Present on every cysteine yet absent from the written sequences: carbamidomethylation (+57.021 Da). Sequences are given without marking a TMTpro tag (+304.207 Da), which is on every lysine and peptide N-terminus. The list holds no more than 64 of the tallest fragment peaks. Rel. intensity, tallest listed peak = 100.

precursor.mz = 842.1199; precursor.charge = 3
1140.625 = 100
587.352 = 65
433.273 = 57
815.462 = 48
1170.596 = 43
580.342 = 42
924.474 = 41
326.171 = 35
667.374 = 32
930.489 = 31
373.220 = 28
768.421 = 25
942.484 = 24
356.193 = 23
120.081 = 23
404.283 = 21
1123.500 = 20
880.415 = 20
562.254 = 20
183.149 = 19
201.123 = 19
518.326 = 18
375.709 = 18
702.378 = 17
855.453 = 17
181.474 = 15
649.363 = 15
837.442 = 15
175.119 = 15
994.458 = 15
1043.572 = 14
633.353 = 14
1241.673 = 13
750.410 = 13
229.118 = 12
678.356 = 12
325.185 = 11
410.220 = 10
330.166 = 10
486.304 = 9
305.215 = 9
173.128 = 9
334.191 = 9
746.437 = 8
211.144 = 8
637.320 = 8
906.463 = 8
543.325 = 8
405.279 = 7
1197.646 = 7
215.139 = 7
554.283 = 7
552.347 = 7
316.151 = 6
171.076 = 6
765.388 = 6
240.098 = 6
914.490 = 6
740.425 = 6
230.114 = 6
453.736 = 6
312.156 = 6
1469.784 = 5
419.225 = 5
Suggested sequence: QFSTSSIDLTPLDIDTLPTR 0.99
Mods: only the fixed ones
Monoisotopic mass: 2523.3393 Da
Mass error: -0.6 ppm
Explained intensity: 76%
Bonds covered: 18 of 19
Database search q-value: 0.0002
Peak labels: y1+ at 175.119 | y3+ at 373.220 | y4+ at 486.304 | y5+ at 587.352 | y6+ at 702.378 | y7+ at 815.462 | y8+ at 930.489 | y9+ at 1043.572 | y10+ at 1140.625 | y11+ at 1241.673 | y13+ at 1469.784 | b1+ at 433.273 | b2+ at 580.342 | b3+ at 667.374 | b4+ at 768.421 | b5+ at 855.453 | b6+ at 942.484 | b8+ at 1170.596 | y3-NH3+ at 356.193 | b3-H2O+ at 649.363 | b4-H2O+ at 750.410 | b5-H2O+ at 837.442 | b6-H2O+ at 924.474 | a1+ at 405.279 | a2+ at 552.347 | a4+ at 740.425 | a6+ at 914.490 | SI-CO internal at 173.128 | PL-CO internal at 183.149 | SI internal at 201.123 | PL internal at 211.144 | LT internal at 215.139 | ID internal at 229.118 | DLT-H2O internal at 312.156 | SID internal at 316.151 | PLD internal at 326.171 | DLT internal at 330.166 | PLDID internal at 554.283 | imm F at 120.081 | tag ion at 305.215

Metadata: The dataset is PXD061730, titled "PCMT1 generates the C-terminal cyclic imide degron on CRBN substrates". The study covers Homo sapiens and Mus musculus. The sample: run type: fraction series; material: hippocampus; tmt channels: wild type and Crbn knockout mice (4 each); fraction: 10. Proteins were proteolysed with trypsin. The peptide ions were fragmented by HCD; the mass spectrometer was Orbitrap Eclipse.